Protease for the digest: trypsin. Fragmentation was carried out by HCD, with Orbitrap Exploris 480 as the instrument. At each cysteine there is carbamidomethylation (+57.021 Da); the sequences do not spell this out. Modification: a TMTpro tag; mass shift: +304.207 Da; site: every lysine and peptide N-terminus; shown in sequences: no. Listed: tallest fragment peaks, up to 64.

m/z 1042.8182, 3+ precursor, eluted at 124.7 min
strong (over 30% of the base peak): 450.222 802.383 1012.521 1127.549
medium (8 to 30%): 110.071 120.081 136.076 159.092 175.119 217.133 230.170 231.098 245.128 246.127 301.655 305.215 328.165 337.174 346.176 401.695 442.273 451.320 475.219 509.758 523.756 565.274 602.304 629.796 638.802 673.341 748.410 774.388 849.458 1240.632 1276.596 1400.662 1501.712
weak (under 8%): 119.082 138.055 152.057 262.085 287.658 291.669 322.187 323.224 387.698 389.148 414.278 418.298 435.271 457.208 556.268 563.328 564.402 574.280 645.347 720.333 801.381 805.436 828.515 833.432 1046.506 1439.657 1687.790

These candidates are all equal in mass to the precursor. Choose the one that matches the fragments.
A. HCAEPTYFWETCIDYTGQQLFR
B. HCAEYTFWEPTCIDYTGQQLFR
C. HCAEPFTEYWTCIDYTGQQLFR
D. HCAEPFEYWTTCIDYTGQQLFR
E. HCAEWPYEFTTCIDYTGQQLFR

HCAEPFTEYWTCIDYTGQQLFR, listed as C. Matches among the b and y ions: 19 for A, 18 for B, 27 for C, 21 for D and 18 for E.

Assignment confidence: 99%
Fragment ions: 110.07 is imm H, 120.08 is imm F, 136.08 is imm Y, 159.09 is imm W, 175.12 is y(1), 217.13 is int. PF-CO, 231.10 is int. TE, 245.13 is int. PF, 262.09 is int. TC, 301.66 is b(2)²⁺, 305.22 is cleaved tag, 322.19 is y(2), 328.17 is b(3)-H2O²⁺, 337.17 is b(3)²⁺, 346.18 is int. PFT, 389.15 is int. CID, 401.70 is b(4)²⁺, 414.28 is a(1), 435.27 is y(3), 442.27 is b(1), 450.22 is b(5)²⁺, 475.22 is int. EPFT, 523.76 is b(6)²⁺, 563.33 is y(4), 565.27 is b(7)-H2O²⁺, 574.28 is b(7)²⁺, 602.30 is b(2), 629.80 is b(8)-H2O²⁺, 638.80 is b(8)²⁺, 645.35 is a(3), 673.34 is b(3), 720.33 is b(9)²⁺, 748.41 is y(6), 774.39 is a(4), 802.38 is b(4), 849.46 is y(7), 1012.52 is y(8), 1046.51 is b(6), 1127.55 is y(9), 1240.63 is y(10), 1276.60 is b(8), 1400.66 is y(11), 1439.66 is b(9), 1501.71 is y(12), 1687.79 is y(13)